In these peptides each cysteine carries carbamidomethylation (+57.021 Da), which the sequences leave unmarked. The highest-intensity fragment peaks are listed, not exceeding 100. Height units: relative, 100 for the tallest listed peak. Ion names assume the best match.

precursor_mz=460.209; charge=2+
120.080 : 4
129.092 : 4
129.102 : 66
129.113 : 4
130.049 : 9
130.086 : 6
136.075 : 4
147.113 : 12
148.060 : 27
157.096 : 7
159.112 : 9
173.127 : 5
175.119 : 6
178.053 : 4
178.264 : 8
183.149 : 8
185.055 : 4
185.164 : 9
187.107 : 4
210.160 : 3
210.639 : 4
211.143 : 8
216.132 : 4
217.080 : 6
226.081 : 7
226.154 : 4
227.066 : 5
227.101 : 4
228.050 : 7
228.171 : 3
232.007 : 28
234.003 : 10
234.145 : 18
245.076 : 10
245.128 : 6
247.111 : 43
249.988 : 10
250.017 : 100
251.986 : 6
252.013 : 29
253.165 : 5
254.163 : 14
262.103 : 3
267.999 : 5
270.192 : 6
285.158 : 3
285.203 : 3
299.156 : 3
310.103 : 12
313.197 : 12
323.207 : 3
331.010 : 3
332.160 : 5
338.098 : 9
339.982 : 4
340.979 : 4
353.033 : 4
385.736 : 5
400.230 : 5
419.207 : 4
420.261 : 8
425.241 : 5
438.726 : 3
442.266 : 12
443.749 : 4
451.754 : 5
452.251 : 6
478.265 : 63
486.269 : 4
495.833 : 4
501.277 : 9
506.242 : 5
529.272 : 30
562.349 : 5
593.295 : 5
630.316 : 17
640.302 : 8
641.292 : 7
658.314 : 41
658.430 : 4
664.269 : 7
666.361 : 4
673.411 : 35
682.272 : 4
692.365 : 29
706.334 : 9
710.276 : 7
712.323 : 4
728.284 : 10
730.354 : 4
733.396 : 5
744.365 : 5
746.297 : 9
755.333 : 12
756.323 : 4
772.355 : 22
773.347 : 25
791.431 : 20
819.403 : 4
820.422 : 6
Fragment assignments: 148.060: y1 +E | 262.103: y2 +N | 157.096: b1 +[Carbamyl]-L | 313.197: b2 +R | 400.230: b3 +S | 529.272: b4 +E | 658.314: b5 +E | 772.355: b6 +N | 130.049: y1-H2O | 245.076: y2-NH3 | 746.297: y6-NH3 | 640.302: b5-H2O | 641.292: b5-NH3 | 755.333: b6-NH3 | 129.102: a1 | 285.203: a2 | 501.277: a4 | 630.316: a5 | 744.365: a6 | 129.113: immonium R
Assignment: [Carbamyl]-LRSEENE 60%
Precursor neutral mass: 918.403 Da

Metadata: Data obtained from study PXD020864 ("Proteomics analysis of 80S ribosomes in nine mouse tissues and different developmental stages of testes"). The sample material stems from Mus musculus. Experimental condition: material: liver; time: adult; extract: 80S ribosome (monosome) proteins. The digest was prepared with trypsin. Run on Orbitrap Fusion Lumos, fragmented with HCD.